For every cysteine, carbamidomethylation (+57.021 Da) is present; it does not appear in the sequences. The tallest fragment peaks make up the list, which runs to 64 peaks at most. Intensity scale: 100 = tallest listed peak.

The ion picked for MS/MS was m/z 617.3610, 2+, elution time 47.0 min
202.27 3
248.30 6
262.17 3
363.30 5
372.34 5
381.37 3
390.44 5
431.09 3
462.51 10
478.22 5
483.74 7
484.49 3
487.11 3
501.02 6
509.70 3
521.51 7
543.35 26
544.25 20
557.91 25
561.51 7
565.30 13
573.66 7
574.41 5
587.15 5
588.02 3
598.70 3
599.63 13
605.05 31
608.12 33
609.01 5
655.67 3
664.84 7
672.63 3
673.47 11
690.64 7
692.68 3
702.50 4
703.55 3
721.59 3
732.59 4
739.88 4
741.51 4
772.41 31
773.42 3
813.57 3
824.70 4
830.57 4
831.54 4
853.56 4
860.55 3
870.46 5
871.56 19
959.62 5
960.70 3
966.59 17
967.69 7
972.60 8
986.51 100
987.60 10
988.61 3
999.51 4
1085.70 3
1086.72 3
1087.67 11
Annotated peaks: 986.51 [y_8+], 608.12 [prec-H2O++], 772.41 [y_6+], 543.35 [b_5-H2O+], 871.56 [y_7+], 966.59 [b_8+], 673.47 [y_5+], 987.60 [y_8+ iso1], 462.51 [b_4+], 690.64 [b_6+], 967.69 [b_8+ iso1], 561.51 [b_5+], 248.30 [b_2+], 773.42 [y_6+ iso1], 381.37 [y_3+]
Ranked matches:
1. LK[+6.0201]DVVEYLDK[+6.0201]: confident, 99%
Formula: C44[13C]12H92N12O18 | Explained intensity: 50% | Cleavages seen: 7 of 9 | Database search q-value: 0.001 | Precursor neutral mass: 1232.707 Da | Order taken from the database: L1-K2, D9-K10

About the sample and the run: Species sampled: Saccharomyces cerevisiae. The sample: run type: fraction series; material: daughter cells; time: one synchronized cell cycle from virgin G1 cells; fraction: 4. Digestion protease: trypsin. Analysis was carried out on LTQ Orbitrap. The fragment scans are low resolution (about ±0.5 m/z).